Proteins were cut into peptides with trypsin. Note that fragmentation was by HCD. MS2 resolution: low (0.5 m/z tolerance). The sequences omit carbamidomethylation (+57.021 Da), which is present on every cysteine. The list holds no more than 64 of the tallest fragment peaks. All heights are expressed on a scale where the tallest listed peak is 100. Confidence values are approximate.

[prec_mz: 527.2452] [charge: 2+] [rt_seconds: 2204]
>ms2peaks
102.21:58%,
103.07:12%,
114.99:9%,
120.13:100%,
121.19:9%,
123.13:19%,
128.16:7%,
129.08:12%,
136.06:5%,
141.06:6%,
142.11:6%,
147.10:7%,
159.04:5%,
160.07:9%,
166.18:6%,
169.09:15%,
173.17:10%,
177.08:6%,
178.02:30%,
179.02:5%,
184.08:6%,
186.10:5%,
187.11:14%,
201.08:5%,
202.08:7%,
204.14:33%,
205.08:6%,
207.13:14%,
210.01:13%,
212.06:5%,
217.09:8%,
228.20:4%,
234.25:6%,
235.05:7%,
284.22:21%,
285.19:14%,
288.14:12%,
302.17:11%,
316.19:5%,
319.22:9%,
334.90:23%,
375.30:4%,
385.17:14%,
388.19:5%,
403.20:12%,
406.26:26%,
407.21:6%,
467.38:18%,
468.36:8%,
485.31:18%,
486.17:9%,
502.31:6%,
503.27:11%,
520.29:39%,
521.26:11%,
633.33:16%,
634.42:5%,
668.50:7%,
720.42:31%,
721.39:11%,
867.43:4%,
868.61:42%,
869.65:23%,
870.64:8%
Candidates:
1) EGFSLNSDGK, firm, 99%
Modifications: none; Matched intensity: 51%; Bond coverage: 8 of 9; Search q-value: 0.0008; Precursor neutral mass: 1052.476 Da
Identified fragments: 147.10 = y1; 204.14 = y2; 319.22 = y3; 406.26 = y4; 520.29 = y5; 633.33 = y6; 720.42 = y7; 867.43 = y8; 187.11 = b2; 129.08 = y1-H2O; 186.10 = y2-H2O; 302.17 = y3-NH3; 388.19 = y4-H2O; 502.31 = y5-H2O; 503.27 = y5-NH3; 169.09 = b2-H2O; 316.19 = b3-H2O; 403.20 = b4-H2O; 102.21 = a1; 159.04 = a2; 120.13 = immonium F; 407.21 = y4 isotope; 521.26 = y5 isotope; 634.42 = y6 isotope; 721.39 = y7 isotope